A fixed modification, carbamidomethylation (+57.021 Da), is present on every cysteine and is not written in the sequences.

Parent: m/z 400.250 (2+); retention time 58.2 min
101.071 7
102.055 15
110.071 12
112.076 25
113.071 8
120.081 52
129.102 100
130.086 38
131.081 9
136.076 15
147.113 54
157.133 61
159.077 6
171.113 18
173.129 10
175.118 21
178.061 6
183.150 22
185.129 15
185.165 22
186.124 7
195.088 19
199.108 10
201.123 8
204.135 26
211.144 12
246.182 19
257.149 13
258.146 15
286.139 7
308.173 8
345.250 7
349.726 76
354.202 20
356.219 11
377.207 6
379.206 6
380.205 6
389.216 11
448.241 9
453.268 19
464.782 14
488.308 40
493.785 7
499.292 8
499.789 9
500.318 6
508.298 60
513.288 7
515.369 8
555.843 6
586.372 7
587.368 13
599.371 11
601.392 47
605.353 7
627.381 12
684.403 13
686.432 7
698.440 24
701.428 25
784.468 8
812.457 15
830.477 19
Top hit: TPIE[Methyl]VVK
Confidence: highly likely
Modifications: methylation on E4
Monoisotopic mass: 798.4851 Da
Explained intensity: 40%
Bonds covered: 6 of 6
Protein match: Mitochondrial 2-oxodicarboxylate carrier 1 (ODC1, Q03028)
Protein positions: 159-165
Measured neutral mass: 798.485 Da
Stretches of unproven order: none
Ion assignments: 129.102 y_1-H2O, 130.086 y_1-NH3, 147.113 y_1, 171.113 a_2, 199.108 b_2, 246.182 y_2, 345.250 y_3, 349.726 y_6++, 354.202 internal-PIE[Methyl], 356.219 internal-IE[Methyl]V, 453.268 internal-PIE[Methyl]V, 488.308 y_4, 601.392 y_5, 698.440 y_6

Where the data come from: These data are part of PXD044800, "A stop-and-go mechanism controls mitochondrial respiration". The material is from Saccharomyces cerevisiae. Conditions of this sample: material: mitochondria. Enzyme used for proteolysis: trypsin. Note that the instrument was Orbitrap Exploris 480.